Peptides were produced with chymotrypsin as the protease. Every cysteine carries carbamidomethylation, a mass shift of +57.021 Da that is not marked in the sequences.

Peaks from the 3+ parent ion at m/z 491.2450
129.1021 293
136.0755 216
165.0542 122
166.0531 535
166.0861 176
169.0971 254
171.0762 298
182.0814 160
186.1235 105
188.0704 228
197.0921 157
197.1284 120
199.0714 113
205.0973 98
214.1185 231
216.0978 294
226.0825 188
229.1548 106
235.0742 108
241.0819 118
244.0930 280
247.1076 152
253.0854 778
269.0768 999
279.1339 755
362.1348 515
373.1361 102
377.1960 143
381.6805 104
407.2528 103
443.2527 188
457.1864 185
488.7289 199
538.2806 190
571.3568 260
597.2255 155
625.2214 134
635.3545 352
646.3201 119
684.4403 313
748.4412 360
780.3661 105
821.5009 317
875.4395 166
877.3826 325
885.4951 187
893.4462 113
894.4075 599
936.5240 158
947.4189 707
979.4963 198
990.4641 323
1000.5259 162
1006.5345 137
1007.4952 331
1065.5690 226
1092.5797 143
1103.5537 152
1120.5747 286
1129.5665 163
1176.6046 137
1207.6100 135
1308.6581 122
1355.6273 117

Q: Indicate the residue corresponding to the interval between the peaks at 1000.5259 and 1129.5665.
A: Gap of 129.0406 observed, consistent with residue mass 129.0426 for glutamate (E).

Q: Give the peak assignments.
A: y2 253.09; y1 166.05; y6 748.44; y5 635.35; y7-CH4SO 821.50; y6-CH4SO 684.44; y5-CH4SO 571.36; b2 214.12; y9-CH4SO 1065.57; b8-NH3^2 488.73; y7^2 443.25; y7 885.50; y9 1129.57; y8 1000.53; y8-CH4SO 936.52; b2-NH3 197.09; y9^3 377.20; y11-CH4SO 1308.66; y11-NH3 1355.63; y2-H2O 235.07; a2 186.12; int(HLR) 407.25; int(NEE) 373.14

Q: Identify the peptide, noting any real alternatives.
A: VNEEDHLRIISM[Oxidation]
ID confidence: 0.99